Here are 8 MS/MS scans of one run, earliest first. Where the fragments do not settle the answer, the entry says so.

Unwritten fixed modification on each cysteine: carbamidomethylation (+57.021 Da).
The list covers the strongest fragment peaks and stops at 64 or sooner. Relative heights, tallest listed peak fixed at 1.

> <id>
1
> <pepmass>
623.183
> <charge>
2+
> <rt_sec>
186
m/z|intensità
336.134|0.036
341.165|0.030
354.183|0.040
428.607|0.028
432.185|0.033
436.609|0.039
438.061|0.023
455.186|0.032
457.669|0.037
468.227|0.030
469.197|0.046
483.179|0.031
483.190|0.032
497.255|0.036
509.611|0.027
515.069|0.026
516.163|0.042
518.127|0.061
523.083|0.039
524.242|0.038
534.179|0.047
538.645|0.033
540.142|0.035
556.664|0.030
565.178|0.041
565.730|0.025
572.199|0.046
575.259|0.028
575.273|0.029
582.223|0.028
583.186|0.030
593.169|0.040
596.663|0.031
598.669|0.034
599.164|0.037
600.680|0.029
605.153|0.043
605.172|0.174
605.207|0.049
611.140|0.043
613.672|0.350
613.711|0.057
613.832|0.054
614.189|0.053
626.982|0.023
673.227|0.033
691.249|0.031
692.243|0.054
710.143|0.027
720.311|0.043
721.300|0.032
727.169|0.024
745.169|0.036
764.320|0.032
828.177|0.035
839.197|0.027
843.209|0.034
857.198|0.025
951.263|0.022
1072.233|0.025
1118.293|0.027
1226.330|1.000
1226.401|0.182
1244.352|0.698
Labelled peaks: no assignments
What it could be: none found

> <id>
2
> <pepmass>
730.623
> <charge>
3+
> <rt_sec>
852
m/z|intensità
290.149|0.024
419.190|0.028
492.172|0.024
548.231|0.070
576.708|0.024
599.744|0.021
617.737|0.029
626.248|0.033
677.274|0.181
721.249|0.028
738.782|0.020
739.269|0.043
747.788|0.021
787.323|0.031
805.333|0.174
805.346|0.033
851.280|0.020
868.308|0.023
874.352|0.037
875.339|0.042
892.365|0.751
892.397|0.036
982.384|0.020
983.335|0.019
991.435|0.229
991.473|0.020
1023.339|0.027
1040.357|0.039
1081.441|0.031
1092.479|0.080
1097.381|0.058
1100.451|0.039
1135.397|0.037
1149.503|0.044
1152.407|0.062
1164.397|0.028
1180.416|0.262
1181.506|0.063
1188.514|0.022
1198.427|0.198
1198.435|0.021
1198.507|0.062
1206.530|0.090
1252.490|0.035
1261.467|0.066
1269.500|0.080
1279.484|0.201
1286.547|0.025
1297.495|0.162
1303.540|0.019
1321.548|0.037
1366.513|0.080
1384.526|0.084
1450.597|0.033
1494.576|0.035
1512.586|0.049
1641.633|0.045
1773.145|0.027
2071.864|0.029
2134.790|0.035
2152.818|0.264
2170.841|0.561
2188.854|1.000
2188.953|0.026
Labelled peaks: no assignments
What it could be: no peptide assigned

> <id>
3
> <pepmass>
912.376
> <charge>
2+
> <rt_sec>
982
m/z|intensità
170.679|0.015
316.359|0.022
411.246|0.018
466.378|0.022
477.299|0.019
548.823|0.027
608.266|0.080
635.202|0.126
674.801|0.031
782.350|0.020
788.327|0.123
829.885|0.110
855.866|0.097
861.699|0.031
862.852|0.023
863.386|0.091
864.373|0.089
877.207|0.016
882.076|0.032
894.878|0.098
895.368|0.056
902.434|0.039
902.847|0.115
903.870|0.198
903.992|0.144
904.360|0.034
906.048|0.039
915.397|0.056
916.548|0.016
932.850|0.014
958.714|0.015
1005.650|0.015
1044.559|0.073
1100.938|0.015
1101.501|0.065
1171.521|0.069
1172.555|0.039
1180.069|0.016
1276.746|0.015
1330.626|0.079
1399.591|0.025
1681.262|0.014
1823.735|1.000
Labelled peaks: no assignments
What it could be: unidentified

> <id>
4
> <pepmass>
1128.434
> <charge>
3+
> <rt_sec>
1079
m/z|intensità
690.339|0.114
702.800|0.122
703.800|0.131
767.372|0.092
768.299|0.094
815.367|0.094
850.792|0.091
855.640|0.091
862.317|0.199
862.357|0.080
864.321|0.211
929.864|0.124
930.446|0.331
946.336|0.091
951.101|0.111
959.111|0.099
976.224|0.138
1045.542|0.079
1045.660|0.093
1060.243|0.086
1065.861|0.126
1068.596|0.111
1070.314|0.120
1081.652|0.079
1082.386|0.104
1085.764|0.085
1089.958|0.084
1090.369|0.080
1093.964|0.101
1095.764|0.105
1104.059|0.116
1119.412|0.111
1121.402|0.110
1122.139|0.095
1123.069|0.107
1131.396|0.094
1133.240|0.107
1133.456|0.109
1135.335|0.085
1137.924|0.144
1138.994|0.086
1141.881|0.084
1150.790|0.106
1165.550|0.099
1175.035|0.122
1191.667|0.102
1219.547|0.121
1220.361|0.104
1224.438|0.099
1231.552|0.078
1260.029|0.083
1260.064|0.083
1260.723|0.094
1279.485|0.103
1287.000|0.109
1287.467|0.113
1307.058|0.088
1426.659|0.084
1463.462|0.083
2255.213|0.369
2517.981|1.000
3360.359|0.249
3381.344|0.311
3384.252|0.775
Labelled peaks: no assignments
What it could be: no confident match

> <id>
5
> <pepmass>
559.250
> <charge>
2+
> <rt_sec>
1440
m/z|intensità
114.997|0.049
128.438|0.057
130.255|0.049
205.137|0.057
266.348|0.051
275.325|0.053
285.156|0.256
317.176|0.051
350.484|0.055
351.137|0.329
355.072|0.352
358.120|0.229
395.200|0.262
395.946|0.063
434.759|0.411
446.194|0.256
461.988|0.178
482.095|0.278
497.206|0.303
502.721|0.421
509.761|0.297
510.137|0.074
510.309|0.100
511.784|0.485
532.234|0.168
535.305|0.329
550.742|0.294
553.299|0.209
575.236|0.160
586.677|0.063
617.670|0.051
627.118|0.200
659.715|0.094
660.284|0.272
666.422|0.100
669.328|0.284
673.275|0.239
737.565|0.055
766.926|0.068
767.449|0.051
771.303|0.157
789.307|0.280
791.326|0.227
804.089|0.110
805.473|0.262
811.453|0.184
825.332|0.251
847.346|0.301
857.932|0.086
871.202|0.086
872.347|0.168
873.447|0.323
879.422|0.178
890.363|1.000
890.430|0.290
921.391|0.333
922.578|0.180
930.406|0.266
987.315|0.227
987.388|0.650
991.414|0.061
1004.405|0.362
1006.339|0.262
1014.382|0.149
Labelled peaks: 660.284 (y4); 789.307 (y5); 890.363 (y6); 1004.405 (y7); 771.303 (y5-H2O); 872.347 (y6-H2O); 987.388 (y7-NH3); 550.742 (parent-NH3^2)
What it could be:
* LNTEEY[Phospho]LR (0.75)
* something else (0.25)

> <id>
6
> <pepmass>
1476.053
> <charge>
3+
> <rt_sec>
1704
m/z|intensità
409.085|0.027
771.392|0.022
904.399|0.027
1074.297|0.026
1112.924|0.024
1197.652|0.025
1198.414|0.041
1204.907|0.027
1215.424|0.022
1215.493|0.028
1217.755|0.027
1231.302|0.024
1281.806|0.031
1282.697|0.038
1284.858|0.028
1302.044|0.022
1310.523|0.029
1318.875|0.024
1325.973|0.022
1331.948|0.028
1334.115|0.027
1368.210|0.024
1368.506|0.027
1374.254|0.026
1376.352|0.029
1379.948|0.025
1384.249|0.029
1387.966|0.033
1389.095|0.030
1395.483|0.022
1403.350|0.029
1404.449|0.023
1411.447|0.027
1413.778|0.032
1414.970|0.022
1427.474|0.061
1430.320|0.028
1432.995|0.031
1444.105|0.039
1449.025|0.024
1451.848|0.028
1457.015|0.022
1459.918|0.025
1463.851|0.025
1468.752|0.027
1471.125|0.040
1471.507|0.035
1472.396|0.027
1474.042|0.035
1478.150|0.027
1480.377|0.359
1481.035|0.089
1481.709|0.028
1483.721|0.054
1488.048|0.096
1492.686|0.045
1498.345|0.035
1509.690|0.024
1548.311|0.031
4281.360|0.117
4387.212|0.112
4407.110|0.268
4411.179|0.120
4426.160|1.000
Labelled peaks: no assignments
What it could be: unidentified

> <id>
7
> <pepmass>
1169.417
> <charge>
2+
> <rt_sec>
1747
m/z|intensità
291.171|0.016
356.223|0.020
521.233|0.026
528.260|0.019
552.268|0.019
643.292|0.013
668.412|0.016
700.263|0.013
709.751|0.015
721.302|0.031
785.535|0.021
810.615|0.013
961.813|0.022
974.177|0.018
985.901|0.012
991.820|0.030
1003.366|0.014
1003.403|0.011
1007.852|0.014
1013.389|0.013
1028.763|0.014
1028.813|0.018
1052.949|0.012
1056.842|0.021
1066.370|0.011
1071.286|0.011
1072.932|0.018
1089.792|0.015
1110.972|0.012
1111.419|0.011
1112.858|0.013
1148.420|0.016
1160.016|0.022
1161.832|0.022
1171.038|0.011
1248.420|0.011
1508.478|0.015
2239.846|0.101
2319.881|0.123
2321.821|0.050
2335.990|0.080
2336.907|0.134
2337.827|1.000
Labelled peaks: no assignments
What it could be: no confident match

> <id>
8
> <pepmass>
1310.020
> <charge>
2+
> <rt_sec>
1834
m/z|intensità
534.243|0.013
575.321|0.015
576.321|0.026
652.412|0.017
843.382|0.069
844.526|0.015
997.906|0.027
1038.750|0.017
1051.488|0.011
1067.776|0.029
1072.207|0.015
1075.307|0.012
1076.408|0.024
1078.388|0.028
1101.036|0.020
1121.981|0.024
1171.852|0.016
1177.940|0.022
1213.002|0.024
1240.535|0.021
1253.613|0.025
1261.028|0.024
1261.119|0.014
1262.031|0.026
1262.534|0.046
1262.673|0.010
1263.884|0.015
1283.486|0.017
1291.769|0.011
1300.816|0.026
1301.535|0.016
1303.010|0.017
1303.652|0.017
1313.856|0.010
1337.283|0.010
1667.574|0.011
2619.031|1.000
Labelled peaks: 534.243 (y5); 843.382 (y8); 575.321 (b5); 1078.388 (y19-NH3^2); 1261.028 (parent-H3PO4^2); 2619.031 (parent)
What it could be:
* YGLLQSSDNS[Phospho]EDEEEPPDNADSK (0.25)
* YGLLQSS[Phospho]DNSEDEEEPPDNADSK (0.20)
* YGLLQS[Phospho]SDNSEDEEEPPDNADSK (0.15)
* something else (0.40)
The doubt is over which residue is modified.

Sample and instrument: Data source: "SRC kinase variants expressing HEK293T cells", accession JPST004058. Species of origin: Homo sapiens. enzyme=trypsin.